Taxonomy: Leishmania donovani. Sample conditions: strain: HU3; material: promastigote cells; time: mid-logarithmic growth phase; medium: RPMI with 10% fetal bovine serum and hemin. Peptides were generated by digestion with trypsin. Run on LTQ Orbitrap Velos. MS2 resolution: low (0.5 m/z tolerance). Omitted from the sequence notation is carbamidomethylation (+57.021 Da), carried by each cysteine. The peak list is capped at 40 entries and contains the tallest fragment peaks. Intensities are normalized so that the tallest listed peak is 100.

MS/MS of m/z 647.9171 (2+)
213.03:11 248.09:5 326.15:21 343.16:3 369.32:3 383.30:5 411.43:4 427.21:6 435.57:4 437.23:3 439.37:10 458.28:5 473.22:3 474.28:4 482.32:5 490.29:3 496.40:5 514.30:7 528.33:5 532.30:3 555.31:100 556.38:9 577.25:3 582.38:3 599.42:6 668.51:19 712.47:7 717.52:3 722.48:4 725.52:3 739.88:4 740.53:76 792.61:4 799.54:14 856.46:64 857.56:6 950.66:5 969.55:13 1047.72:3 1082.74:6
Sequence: VLLIGMLPPITK
Confidence: 99%
Mods: none | Molecular formula: C62H111N13O14S | Theoretical neutral mass: 1293.8094 Da | Share of listed intensity explained: 84% | Cleavages seen: 8 of 11 | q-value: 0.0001 | Residues whose order the peaks leave open: V1-L2, P9-I10, T11-K12
Fragment annotation: 248.09 [y2] | 458.28 [y4] | 555.31 [y5] | 668.51 [y6] | 799.54 [y7] | 856.46 [y8] | 969.55 [y9] | 1082.74 [y10] | 213.03 [b2] | 326.15 [b3] | 439.37 [b4] | 496.40 [b5] | 740.53 [b7] | 1047.72 [b10] | 343.16 [y3-H2O] | 722.48 [b7-H2O] | 411.43 [a4] | 599.42 [a6] | 712.47 [a7] | 556.38 [y5 iso1] | 857.56 [y8 iso1]